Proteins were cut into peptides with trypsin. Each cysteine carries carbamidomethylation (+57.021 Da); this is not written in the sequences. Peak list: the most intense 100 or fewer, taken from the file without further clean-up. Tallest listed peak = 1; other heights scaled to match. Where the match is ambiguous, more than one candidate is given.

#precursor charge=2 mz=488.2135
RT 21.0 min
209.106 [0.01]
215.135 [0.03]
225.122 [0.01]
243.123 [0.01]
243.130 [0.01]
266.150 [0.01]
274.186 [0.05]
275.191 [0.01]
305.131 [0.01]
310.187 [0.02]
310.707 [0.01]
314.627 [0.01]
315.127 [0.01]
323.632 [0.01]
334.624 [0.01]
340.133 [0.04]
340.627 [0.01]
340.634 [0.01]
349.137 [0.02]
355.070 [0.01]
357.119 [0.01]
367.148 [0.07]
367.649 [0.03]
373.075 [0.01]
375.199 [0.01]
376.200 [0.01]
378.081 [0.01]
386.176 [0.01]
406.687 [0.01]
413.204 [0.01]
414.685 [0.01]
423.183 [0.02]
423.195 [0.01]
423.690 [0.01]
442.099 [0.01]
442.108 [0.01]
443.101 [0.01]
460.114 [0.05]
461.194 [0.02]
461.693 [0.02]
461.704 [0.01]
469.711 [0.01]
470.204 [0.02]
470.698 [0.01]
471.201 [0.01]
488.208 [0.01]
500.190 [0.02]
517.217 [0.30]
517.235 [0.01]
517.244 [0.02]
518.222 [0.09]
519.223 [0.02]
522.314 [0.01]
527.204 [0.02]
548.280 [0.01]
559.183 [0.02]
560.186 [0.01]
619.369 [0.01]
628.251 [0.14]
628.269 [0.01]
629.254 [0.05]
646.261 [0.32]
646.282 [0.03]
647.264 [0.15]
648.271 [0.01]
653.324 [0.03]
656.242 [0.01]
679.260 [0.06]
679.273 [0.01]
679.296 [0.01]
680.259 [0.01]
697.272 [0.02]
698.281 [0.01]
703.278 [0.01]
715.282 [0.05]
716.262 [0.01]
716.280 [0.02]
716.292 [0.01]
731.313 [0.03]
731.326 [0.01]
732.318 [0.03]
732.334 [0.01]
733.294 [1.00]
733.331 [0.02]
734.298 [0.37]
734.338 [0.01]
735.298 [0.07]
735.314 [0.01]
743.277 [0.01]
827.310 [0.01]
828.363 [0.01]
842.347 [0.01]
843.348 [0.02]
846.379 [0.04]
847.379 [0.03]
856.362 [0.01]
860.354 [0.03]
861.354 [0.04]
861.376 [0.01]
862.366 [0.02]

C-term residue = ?
R = arginine.

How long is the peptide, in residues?
Residues: 7.

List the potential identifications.
  ELSEY[Phospho]VR (confidence 99%)

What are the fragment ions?
mz,ion
215.14,a2
225.12,b2-H2O
243.13,b2
274.19,y2
275.19,y2 isotope
314.63,y4-H2O++
315.13,y4-H2O++ isotope
323.63,y4++
367.15,y5++
367.65,y5++ isotope
414.69,y6-H2O++
423.69,y6++
442.10,internal SEY[Phospho]-H2O
460.11,internal SEY[Phospho]
500.19,y3-NH3
517.22,y3
518.22,y3 isotope
519.22,y3 2nd isotope
559.18,internal SEY[Phospho]V
560.19,internal SEY[Phospho]V isotope
628.25,y4-H2O
629.25,y4-H2O isotope
646.26,y4
647.26,y4 isotope
648.27,y4 2nd isotope
715.28,y5-H2O
716.26,y5-NH3
716.28,y5-H2O isotope
733.29,y5
734.30,y5 isotope
735.30,y5 2nd isotope
828.36,y6-H2O
846.38,y6
847.38,y6 isotope